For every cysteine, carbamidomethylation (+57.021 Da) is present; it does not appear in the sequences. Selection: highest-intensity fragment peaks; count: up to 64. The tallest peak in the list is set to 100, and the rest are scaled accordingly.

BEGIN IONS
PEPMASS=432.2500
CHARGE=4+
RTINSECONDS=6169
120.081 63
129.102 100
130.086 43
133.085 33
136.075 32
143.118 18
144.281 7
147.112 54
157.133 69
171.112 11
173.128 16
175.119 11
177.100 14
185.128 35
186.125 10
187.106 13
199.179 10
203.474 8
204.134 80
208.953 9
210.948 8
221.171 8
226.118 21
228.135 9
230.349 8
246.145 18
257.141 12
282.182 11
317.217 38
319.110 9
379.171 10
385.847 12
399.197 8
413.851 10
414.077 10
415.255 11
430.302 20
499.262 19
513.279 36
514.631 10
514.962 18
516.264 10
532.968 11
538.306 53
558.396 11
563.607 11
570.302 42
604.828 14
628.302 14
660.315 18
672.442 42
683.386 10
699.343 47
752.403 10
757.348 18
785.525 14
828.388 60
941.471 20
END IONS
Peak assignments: y1 +K = 147.112; y2 +G = 204.134; y3 +L = 317.217; y4 +L = 430.302; y5 +K = 558.396; y6 +N = 672.442; y7 +L = 785.525; y13^3 = 514.631; y14^3 +A = 538.306; b2 +LA = 185.128; b6 = 683.386; b8 +EE = 941.471; y1-H2O = 129.102; y1-NH3 = 130.086; y2-H2O = 186.125; y2-NH3 = 187.106; a2 = 157.133; int IRND = 499.262; y13^3+i = 514.962
Hits:
1. LAIRNDEELNKLLGK (prob. 0.99)
Mods: none
Elemental formula: C75H132N22O24
Calculated mass: 1724.9785 Da
Error: -4.4 ppm
Bond coverage: 10 of 14
Neutral mass: 1724.971 Da

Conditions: The sample under study is from Homo sapiens. The sample: material: saphenous vein tissue; clinical group: varicose vein; extract: 4 M guanidine hydrochloride extract. Ion dissociation was performed by HCD.